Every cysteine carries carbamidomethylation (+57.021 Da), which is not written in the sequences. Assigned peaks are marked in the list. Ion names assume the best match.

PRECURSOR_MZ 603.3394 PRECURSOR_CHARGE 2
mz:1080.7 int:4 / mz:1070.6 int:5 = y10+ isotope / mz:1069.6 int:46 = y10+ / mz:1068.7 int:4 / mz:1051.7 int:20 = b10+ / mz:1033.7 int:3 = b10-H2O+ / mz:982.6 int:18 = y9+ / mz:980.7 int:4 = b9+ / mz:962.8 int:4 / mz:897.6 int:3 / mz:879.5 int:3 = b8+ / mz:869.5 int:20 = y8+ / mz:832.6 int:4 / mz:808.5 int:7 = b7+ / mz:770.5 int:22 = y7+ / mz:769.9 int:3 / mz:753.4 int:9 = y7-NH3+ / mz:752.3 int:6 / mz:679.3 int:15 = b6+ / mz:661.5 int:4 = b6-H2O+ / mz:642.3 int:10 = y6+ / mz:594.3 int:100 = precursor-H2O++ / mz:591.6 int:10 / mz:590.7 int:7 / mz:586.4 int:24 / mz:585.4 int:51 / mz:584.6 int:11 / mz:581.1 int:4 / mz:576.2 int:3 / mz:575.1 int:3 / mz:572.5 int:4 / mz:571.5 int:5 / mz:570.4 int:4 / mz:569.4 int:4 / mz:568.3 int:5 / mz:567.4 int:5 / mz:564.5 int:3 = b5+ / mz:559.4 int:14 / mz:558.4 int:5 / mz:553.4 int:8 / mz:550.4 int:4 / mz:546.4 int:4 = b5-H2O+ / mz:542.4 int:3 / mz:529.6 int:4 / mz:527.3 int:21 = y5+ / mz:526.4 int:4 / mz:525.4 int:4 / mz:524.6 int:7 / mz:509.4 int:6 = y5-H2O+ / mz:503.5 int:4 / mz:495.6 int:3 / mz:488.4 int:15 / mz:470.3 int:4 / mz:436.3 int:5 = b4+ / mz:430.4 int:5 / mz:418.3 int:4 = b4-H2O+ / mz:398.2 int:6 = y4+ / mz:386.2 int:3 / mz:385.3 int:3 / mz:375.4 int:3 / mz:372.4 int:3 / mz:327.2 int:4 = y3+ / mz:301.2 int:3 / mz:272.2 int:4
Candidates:
1. K(+8)SLVQDEATAK(+8)	almost certain, 99%
Calculated mass: 1204.6634 Da
Protein: ATP-dependent protease ATPase subunit HslU (hslU, A6QGF4)
Protein positions: 120-130
Organism: Staphylococcus aureus
Residues whose order the peaks leave open: none

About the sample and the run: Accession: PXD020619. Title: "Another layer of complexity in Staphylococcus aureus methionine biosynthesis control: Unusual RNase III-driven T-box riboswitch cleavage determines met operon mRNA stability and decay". Species: Staphylococcus aureus subsp. aureus str. Newman. Protease for the digest: trypsin. The experiment used CID for fragmentation. The fragment scans are low resolution (about ±0.5 m/z).